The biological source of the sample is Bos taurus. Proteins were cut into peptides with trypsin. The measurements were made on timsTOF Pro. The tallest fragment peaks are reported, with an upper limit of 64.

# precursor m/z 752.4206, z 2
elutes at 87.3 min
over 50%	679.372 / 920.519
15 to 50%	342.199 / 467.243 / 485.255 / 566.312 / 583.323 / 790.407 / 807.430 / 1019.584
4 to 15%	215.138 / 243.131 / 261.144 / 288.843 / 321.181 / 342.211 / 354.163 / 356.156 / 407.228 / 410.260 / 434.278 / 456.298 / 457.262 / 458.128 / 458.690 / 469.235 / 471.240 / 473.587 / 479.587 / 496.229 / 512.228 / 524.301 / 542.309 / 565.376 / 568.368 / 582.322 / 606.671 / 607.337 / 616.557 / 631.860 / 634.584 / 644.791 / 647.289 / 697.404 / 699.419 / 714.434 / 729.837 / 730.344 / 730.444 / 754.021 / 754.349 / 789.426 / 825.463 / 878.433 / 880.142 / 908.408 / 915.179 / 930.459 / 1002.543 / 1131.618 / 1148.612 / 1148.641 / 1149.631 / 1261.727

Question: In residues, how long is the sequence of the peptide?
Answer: The peptide has 13 residues.

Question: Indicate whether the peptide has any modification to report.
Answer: Negative.

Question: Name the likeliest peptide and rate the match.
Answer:
1. ELIEVLQPLIAEH	almost certain

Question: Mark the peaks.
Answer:
215.138  a2
243.131  b2
342.199  IEV internal
356.156  y3
457.262  a4
467.243  b4-H2O
469.235  y4
485.255  b4
524.301  PLIAE internal
566.312  b5-H2O
582.322  y5
679.372  y6
697.404  b6
789.426  y7-H2O
790.407  y7-NH3
807.430  y7
825.463  b7
920.519  y8
1002.543  y9-NH3
1019.584  y9
1131.618  y10-NH3
1148.641  y10
1261.727  y11

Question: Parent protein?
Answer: Tryptophan--tRNA ligase, cytoplasmic (WARS1, P17248), residues 438 to 450.